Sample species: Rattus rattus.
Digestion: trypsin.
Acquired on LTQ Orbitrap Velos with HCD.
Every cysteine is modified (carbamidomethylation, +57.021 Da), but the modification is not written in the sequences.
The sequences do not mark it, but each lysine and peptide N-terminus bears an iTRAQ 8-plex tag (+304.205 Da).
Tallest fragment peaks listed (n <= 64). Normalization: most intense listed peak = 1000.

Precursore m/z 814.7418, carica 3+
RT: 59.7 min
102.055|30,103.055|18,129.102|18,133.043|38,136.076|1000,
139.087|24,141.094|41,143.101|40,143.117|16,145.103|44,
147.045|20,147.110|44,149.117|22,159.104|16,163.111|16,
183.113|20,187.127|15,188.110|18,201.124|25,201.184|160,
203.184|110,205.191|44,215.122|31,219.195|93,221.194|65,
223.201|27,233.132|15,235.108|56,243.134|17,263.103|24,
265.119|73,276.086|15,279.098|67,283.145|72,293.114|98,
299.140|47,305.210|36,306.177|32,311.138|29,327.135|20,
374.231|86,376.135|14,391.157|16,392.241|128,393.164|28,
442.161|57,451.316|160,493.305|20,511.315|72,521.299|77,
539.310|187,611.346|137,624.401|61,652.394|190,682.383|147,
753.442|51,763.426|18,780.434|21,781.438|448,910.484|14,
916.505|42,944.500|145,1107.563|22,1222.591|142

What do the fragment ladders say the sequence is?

Precursor m/z 814.7418 at 3+ works out to 2441.204 Da neutral mass.

The y series is read from the C-terminus and starts from water plus a proton (19.018):
y1 451.316: +432.298 = K(+304.21)
y2 611.346: +160.030 = C(+57.02)
y3 682.383: +71.037 = A
y5 910.484: +228.101 = a gap (could be D + L/I, or E + V, or M + P, or N + N, in either order)
Interval from the last y ion to the full peptide (MH+): 1531.73 = an unread stretch

In the b series, reading runs from the N-terminus and begins at a proton (1.007):
b1 392.241: +391.234 = S with the terminal +304.21
b2 539.310: +147.069 = F
b3 652.394: +113.084 = L/I
b4 781.438: +129.044 = E
b5 944.500: +163.062 = Y
b6 1107.563: +163.063 = Y
b7 1222.591: +115.028 = D

Between the cleavages of b 1222.591 and y 910.484, by the precursor mass: 310.14 = a gap (could be F + Y, in either order)

From these steps alone: SFLEYYD{310.14}{228.101}ACK. I and L are not distinguished.

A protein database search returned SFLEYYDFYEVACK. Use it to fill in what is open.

310.14: FY, 310.132 by calculation
228.101: EV, 228.111 by calculation
Whole peptide: calculated 2441.207 Da, measured 2441.204.

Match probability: 0.99
Annotated peaks:
102.055 → imm(E)
133.043 → imm(C(cam))
136.076 → imm(Y)
235.108 → internal DF-CO
243.134 → internal LE
263.103 → internal DF
265.119 → internal EY-CO
279.098 → internal YD
283.145 → internal FY-CO
293.114 → internal EY
299.140 → internal YY-CO
305.210 → cleaved tag
306.177 → y2^2
311.138 → internal FY
327.135 → internal YY
392.241 → b1
442.161 → internal YYD
451.316 → y1
511.315 → a2
521.299 → b2-H2O
539.310 → b2
611.346 → y2
624.401 → a3
652.394 → b3
682.383 → y3
753.442 → a4
763.426 → b4-H2O
781.438 → b4
910.484 → y5
916.505 → a5
944.500 → b5
1107.563 → b6
1222.591 → b7